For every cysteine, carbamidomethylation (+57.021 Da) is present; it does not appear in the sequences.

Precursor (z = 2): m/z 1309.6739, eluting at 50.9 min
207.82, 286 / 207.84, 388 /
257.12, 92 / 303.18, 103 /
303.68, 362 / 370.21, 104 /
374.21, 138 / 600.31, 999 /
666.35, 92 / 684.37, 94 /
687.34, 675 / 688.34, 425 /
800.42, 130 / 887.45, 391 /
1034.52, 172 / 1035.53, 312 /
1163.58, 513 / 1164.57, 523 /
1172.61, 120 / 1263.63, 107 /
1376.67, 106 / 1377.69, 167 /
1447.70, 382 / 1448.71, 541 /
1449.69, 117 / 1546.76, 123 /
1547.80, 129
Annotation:
  303.18 y2
  374.21 y3
  600.31 y5
  687.34 y6
  800.42 y7
  887.45 y8
  1034.52 y9
  1163.58 y10
  1376.67 y12
  1447.70 y13
  1546.76 y14
  370.21 b4
  684.37 b7
  666.35 b7-H2O
  257.12 internal AGQ
  1164.57 y10+i
  1448.71 y13+i
Peptide candidates:
1) LAGQLSNLM[Oxidation]QVANVEFSLSPEAQR, secure, 99%
Modifications: oxidation on M9; Error: +6.2 ppm; Explained intensity: 68%; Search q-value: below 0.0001; Order not fixed by the main ion series: L1-Q4, L5-N7, L8-Q10, N13-V14, P20-E21, Q23-R24

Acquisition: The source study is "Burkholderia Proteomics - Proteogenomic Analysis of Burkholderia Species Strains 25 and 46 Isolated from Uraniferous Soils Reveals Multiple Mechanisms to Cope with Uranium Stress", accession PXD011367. Origin (species): Burkholderia sp. H5.7(2011). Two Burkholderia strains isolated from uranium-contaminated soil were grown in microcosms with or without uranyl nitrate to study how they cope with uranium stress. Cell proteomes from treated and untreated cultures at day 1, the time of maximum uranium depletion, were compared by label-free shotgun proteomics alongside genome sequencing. Sample details: strain: SRS-46; genome: SAMN08567954; material: cells; treatment: uranyl nitrate; dose: 1000 µM uranium; time: 1 day; medium: 4 M medium with 0.04% yeast extract. The proteins were cleaved with trypsin. Analysis was carried out on Q Exactive.